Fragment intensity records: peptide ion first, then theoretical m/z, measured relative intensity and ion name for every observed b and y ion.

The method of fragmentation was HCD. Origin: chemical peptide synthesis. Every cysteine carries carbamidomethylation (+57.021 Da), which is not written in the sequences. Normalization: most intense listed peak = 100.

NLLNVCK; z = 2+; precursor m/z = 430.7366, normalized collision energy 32
147.113:13 <y1>
228.134:55 <b2>
307.143:100 <y2>
317.173:1 <y5^2>
341.218:13 <b3>
406.212:33 <y3>
520.255:58 <y4>
633.339:89 <y5>
746.423:6 <y6>

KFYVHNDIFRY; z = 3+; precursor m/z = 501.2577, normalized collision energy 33
182.081:16 <y1>
276.171:2 <b2>
338.182:20 <y2>
395.206:6 <b6^2>
439.234:4 <b3>
452.719:9 <b7^2>
482.735:97 <y7^2>
485.251:44 <y3>
532.270:37 <y8^2>
538.302:18 <b4>
598.335:46 <y4>
613.801:35 <y9^2>
675.361:7 <b5>
687.336:80 <y10^2>
713.362:49 <y5>
827.405:100 <y6>
964.464:49 <y7>
1063.532:18 <y8>

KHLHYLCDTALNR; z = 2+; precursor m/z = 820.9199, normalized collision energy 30
175.119:20 <y1>
266.161:39 <b2>
379.245:42 <b3>
516.304:27 <b4>
574.331:53 <y5>
631.801:35 <y10^2>
679.367:12 <b5>
688.343:19 <y11^2>
689.358:17 <y6>
756.872:87 <y12^2>
792.452:14 <b6>
849.388:30 <y7>
962.472:60 <y8>
1067.509:13 <b8>
1125.536:94 <y9>
1262.595:100 <y10>
1375.679:64 <y11>

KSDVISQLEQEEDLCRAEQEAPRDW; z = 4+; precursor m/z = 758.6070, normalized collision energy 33
205.097:13 <y1>
216.134:3 <b2>
272.160:4 <b5^2>
287.143:6 <y4^2>
315.676:4 <b6^2>
320.124:3 <y2>
331.161:8 <b3>
379.706:3 <b7^2>
430.230:27 <b4>
436.248:4 <b8^2>
476.225:3 <y3>
500.769:3 <b9^2>
543.314:43 <b5>
573.278:41 <y4>
629.320:9 <b11^2>
630.346:12 <b6>
644.315:27 <y5>
709.318:28 <y11^2>
758.404:100 <b7>
765.860:48 <y12^2>
773.358:14 <y6>
823.373:50 <y13^2>
871.488:25 <b8>
887.912:59 <b15^2>
901.416:11 <y7>
952.416:48 <y15^2>
965.962:1 <b16^2>
1000.531:14 <b9>
1016.445:36 <y16^2>
1030.459:3 <y8>
1066.002:2 <b18^2>
1080.966:20 <y17^2>
1101.496:3 <y9>
1128.589:3 <b10>
1130.031:1 <b19^2>
1137.508:6 <y18^2>

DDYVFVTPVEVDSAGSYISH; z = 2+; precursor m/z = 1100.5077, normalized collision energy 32
156.077:20 <y1>
231.061:10 <b2>
243.109:22 <y2>
356.193:5 <y3>
394.124:100 <b3>
493.193:59 <b4>
519.256:7 <y4>
606.288:6 <y5>
640.261:27 <b5>
663.310:20 <y6>
680.823:5 <y13^2>
731.346:4 <y14^2>
734.347:6 <y7>
739.330:6 <b6>
821.379:21 <y8>
840.377:3 <b7>
936.406:11 <y9>
1035.474:10 <y10>
1164.517:12 <y11>
1263.585:5 <y12>
1360.638:38 <y13>
1461.686:15 <y14>

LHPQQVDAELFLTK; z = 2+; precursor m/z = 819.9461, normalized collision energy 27
147.113:3 <y1>
248.160:8 <y2>
251.150:86 <b2>
348.203:1 <b3>
361.245:4 <y3>
476.262:2 <b4>
508.313:4 <y4>
509.751:2 <b9^2>
566.293:3 <b10^2>
604.320:2 <b5>
621.397:4 <y5>
639.828:2 <b11^2>
646.348:2 <y11^2>
694.875:98 <y12^2>
703.389:2 <b6>
750.440:2 <y6>
763.404:13 <y13^2>
821.477:6 <y7>
889.453:1 <b8>
936.504:9 <y8>
1018.495:5 <b9>
1035.572:9 <y9>
1131.579:5 <b10>
1163.631:13 <y10>
1278.648:5 <b11>
1291.689:4 <y11>
1388.742:100 <y12>
1391.732:4 <b12>

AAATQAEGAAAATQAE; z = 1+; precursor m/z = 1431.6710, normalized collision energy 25
315.166:4 <b4>
347.156:5 <y3>
443.225:19 <b5>
448.204:6 <y4>
514.262:21 <b6>
519.241:5 <y5>
590.278:6 <y6>
643.305:28 <b7>
661.315:18 <y7>
700.326:41 <b8>
732.352:7 <y8>
771.363:96 <b9>
789.374:27 <y9>
842.400:100 <b10>
913.437:99 <b11>
918.416:12 <y10>
984.474:72 <b12>
989.453:15 <y11>
1085.522:31 <b13>
1117.512:6 <y12>
1213.581:29 <b14>
1218.560:2 <y13>
1284.618:37 <b15>

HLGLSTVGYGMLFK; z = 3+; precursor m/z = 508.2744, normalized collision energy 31
147.113:12 <y1>
251.150:21 <b2>
294.181:23 <y2>
308.172:8 <b3>
379.699:4 <y6^2>
407.265:12 <y3>
421.256:22 <b4>
493.259:1 <b10^2>
508.288:23 <b5>
538.306:7 <y4>
595.327:48 <y5>
609.336:50 <b6>
708.404:3 <b7>
758.391:21 <y6>
765.425:12 <b8>
815.412:100 <y7>
914.480:7 <y8>

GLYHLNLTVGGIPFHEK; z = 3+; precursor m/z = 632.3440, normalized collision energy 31
147.113:2 <y1>
171.113:3 <b2>
276.155:3 <y2>
329.171:28 <y5^2>
406.227:2 <b7^2>
413.214:23 <y3>
414.224:4 <y7^2>
456.751:6 <b8^2>
471.235:7 <b4>
492.269:2 <y9^2>
506.285:1 <b9^2>
534.795:2 <b10^2>
560.283:8 <y4>
563.306:2 <b11^2>
584.319:8 <b5>
657.336:100 <y5>
698.362:17 <b6>
770.420:5 <y6>
811.446:21 <b7>
827.441:12 <y7>
884.462:62 <y8>
912.494:15 <b8>
983.531:19 <y9>
1011.562:4 <b9>
1068.584:2 <b10>
1084.579:4 <y10>
1125.605:21 <b11>
1238.689:2 <b12>

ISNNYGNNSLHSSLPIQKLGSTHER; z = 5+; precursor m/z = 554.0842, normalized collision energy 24
201.123:29 <b2>
422.570:29 <y11^3>
528.283:14 <y9^2>
563.973:14 <y15^3>
633.352:43 <y11^2>
686.322:14 <y6>
706.707:14 <y19^3>
725.714:100 <y20^3>
780.068:43 <y21^3>
818.082:29 <y22^3>

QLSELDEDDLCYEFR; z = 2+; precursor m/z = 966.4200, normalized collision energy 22
175.119:12 <y1>
242.150:33 <b2>
322.187:34 <y2>
329.182:10 <b3>
451.230:30 <y3>
458.225:10 <b4>
571.309:11 <b5>
614.293:28 <y4>
774.324:52 <y5>
815.378:10 <b7>
845.849:12 <y13^2>
887.408:24 <y6>
1002.435:32 <y7>
1117.462:48 <y8>
1158.516:8 <b10>
1246.505:45 <y9>
1361.531:100 <y10>
1474.615:38 <y11>
1603.658:13 <y12>
1690.690:51 <y13>

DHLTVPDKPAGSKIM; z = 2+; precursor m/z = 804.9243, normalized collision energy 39
253.093:100 <b2>
263.142:1 <y2>
352.194:1 <y7^2>
366.177:31 <b3>
391.237:2 <y3>
467.225:11 <b4>
535.291:1 <y5>
566.293:5 <b5>
703.381:10 <y7>
831.476:6 <y8>
1043.555:7 <y10>
1142.624:1 <y11>
1243.672:1 <y12>

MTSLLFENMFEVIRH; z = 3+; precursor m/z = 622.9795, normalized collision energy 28
156.077:49 <y1>
233.095:45 <b2>
312.178:25 <y2>
425.262:19 <y3>
433.212:8 <b4>
523.266:8 <y8^2>
524.330:16 <y4>
587.787:20 <y9^2>
653.373:26 <y5>
661.322:62 <y10^2>
717.864:62 <y11^2>
774.406:19 <y12^2>
800.441:27 <y6>
817.922:100 <y13^2>
868.445:63 <y14^2>
1045.525:20 <y8>
1174.567:14 <y9>
1321.636:11 <y10>

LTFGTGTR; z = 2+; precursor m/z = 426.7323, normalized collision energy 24
175.119:1 <y1>
215.139:31 <b2>
319.666:9 <y6^2>
333.188:5 <y3>
370.190:4 <y7^2>
434.236:8 <y4>
491.257:40 <y5>
638.326:100 <y6>
739.373:23 <y7>